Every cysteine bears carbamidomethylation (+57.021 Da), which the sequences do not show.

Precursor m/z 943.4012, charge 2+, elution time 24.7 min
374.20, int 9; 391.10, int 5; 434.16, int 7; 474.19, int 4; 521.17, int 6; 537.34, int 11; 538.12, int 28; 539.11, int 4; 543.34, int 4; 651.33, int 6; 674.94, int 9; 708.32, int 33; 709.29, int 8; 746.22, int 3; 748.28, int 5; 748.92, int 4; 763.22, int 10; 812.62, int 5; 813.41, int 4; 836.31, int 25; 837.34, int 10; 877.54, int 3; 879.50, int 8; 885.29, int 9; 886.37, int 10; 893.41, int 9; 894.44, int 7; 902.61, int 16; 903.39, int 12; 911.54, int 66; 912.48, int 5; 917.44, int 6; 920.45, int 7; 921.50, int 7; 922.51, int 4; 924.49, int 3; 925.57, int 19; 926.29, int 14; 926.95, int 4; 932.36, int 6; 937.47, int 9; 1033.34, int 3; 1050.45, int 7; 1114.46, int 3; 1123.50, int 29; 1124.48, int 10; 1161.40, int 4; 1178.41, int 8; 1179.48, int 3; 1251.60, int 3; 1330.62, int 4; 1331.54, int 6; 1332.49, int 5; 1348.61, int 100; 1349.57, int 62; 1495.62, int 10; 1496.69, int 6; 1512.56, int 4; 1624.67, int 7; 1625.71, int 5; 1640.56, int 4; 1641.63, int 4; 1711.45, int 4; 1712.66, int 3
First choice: NM[Oxidation]EM[Oxidation]PQWTQGNYQAR
Match probability: 99%
Chemical formula: C78H116N24O27S2 | Monoisotopic mass: 1884.7883 Da | Share of listed intensity explained: 58% | Bond coverage: 13 of 14 | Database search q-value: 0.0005 | Taxon: Mycobacterium tuberculosis
Interpreted peaks:
* 1348.61 = y11
* 708.32 = y6
* 1123.50 = y9
* 538.12 = b4
* 836.31 = y7
* 537.34 = y4
* 763.22 = b6
* 1124.48 = y9 isotope
* 1495.62 = y12
* 837.34 = y7 isotope
* 886.37 = y14 2+
* 674.94 = y11 2+
* 937.47 = y8
* 374.20 = y3
* 1178.41 = b9
* 709.29 = y6 isotope
* 1624.67 = y13
* 920.45 = y8-NH3
* 1050.45 = b8
* 651.33 = y5
* 521.17 = b4-NH3
* 932.36 = b7-NH3
* 1496.69 = y12 isotope
* 1625.71 = y13 isotope
* 748.28 = y12 2+
* 391.10 = b3
* 1161.40 = b9-NH3
* 1640.56 = b13
* 1330.62 = y11-H2O
* 1641.63 = b13 isotope
* 539.11 = b4 isotope
* 1512.56 = b12
* 1033.34 = b8-NH3
* 1179.48 = b9 isotope
* 746.22 = b6-NH3
* 1251.60 = y10

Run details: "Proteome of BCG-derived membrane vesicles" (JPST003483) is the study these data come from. The sample originates from Mycobacterium tuberculosis variant bovis BCG. Sample details: strain: BCG; material: membrane vesicles; extract: SDS-PAGE in-gel tryptic digest. The protein sample was treated with trypsin for digestion. Measurements were performed with LTQ Orbitrap Velos Pro as the instrument. MS2 resolution: low (0.5 m/z tolerance).